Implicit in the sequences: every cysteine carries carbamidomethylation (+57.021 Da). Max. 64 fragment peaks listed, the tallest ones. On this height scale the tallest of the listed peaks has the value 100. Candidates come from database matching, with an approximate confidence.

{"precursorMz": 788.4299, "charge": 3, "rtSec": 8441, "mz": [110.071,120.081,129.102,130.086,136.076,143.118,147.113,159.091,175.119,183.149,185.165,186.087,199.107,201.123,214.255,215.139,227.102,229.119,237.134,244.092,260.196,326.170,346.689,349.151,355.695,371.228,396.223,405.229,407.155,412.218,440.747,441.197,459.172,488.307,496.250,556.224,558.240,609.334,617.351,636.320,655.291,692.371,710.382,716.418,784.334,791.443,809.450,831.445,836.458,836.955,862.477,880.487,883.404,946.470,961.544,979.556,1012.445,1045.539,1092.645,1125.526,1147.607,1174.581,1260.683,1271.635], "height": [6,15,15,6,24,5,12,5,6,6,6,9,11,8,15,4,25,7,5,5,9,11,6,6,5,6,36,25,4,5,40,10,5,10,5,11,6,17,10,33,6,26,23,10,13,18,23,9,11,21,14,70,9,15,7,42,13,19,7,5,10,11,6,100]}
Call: VHTSAITVAVIPEVDDVEVELK
Confidence in the match: confident
Modifications: none; Chemical formula: C105H175N25O36; Calculated monoisotopic mass: 2362.2632 Da; Precursor error: +2.0 ppm; Matched intensity: 78%; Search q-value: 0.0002; Observed mass: 2362.268 Da; Residues the ladder does not order: V1-H2, T3-A5, V19-E20
Ions assigned: 110.07 imm. H; 129.10 y1-H2O; 130.09 y1-NH3; 147.11 y1; 199.11 PE-CO internal; 201.12 TV internal; 215.14 IT internal; 227.10 PE internal; 229.12 EV internal; 237.13 b2; 260.20 y2; 326.17 PEV internal; 346.69 b7-H2O²⁺; 355.70 b7²⁺; 371.23 y3-H2O; 396.22 b8-H2O²⁺; 405.23 b8²⁺; 440.75 b9²⁺; 441.20 PEVD internal; 459.17 EVDD internal; 488.31 y4; 496.25 b5; 556.22 PEVDD internal; 609.33 b6; 617.35 y5; 636.32 y11²⁺; 655.29 PEVDDV internal; 692.37 b7-H2O; 710.38 b7; 716.42 y6; 791.44 b8-H2O; 809.45 b8; 831.45 y7; 862.48 b9-H2O; 880.49 b9; 946.47 y8; 961.54 b10-H2O; 979.56 b10; 1045.54 y9; 1092.65 b11; 1174.58 y10; 1271.64 y11

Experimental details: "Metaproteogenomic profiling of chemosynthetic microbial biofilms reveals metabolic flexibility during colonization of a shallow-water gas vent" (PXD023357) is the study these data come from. The protease used was trypsin.